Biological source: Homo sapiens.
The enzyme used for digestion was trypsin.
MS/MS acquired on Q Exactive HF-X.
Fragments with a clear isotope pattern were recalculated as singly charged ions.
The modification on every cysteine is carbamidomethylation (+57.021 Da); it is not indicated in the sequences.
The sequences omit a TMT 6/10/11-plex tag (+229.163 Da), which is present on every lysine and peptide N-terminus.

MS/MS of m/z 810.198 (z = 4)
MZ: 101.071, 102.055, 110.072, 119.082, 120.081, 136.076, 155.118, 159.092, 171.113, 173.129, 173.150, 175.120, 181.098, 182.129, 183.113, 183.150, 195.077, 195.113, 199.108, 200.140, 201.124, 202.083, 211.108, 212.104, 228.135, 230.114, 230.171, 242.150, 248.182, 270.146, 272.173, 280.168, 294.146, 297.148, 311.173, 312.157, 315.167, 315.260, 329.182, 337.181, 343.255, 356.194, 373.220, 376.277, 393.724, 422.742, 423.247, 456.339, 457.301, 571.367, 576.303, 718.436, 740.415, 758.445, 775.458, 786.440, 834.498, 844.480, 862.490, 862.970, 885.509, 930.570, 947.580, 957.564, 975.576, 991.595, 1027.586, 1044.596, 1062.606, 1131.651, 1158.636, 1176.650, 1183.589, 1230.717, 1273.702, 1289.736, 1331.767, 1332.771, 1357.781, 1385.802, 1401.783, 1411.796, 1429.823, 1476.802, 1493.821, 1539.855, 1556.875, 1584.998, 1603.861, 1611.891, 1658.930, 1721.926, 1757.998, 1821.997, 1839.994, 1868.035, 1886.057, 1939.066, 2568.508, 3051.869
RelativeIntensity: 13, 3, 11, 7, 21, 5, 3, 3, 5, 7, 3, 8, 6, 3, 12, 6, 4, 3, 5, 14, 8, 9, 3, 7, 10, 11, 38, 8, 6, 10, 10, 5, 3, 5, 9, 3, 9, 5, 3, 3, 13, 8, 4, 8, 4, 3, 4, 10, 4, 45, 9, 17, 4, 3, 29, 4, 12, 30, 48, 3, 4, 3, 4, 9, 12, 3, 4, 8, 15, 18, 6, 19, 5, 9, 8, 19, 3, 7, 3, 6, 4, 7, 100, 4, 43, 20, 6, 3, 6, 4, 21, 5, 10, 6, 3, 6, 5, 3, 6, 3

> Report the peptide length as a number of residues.
25 residues long.

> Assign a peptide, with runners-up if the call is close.
LLDFGSLSNLQVTQPTVGM[+15.9949]NFKTPR 0.99

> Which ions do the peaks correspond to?
101.071 = imm. Q; 120.081 = imm. F; 175.120 = y1; 230.171 = whole tag; 272.173 = y2; 311.173 = int QVT-H2O; 315.167 = int LSN; 315.260 = a1; 329.182 = int QVT; 343.255 = b1; 356.194 = y3-NH3; 373.220 = y3; 456.339 = b2; 571.367 = b3; 718.436 = b4; 775.458 = b5; 834.498 = a6; 844.480 = b6-H2O; 862.490 = b6; 947.580 = a7; 957.564 = b7-H2O; 975.576 = b7; 991.595 = y6; 1044.596 = b8-H2O; 1062.606 = b8; 1131.651 = y8-CH4SO; 1158.636 = b9-H2O; 1176.650 = b9; 1230.717 = y9-CH4SO; 1289.736 = b10; 1331.767 = y10-CH4SO; 1556.875 = y12-CH4SO; 1603.861 = y12-NH3; 1721.926 = y13

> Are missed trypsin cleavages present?
n = 1; after K22.